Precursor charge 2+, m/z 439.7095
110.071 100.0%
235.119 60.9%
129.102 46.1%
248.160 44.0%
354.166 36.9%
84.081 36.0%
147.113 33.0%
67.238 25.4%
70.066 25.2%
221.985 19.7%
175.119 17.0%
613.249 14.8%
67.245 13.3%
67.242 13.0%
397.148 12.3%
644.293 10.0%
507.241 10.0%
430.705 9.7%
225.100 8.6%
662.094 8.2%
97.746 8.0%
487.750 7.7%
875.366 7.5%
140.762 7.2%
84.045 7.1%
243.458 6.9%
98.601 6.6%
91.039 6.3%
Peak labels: 110.071 (imm. H); 235.119 (b2); 129.102 (y1-H2O); 248.160 (y2); 354.166 (b3-H2O); 84.081 (imm. K-NH3); 147.113 (y1); 70.066 (imm. P); 613.249 (b6-H2O); 397.148 (int HSGD); 644.293 (y6); 507.241 (y5); 430.705 (parent-H2O^2); 225.100 (int HS)
Candidate sequences:
  HPHSGDTK (prob. 95%)
Species: Canis lupus; Measured neutral mass: 877.404 Da; Residues the ladder does not order: H1-P2, S4-D6

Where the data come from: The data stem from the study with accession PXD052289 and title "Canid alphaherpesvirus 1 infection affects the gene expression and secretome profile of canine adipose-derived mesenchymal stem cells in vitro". The analysed material came from Canis lupus familiaris. The sample: material: secretome (conditioned medium) of adipose-derived mesenchymal stem cells; medium: DMEM low glucose. The peptides result from digestion with trypsin. Data acquired on Q Exactive Plus.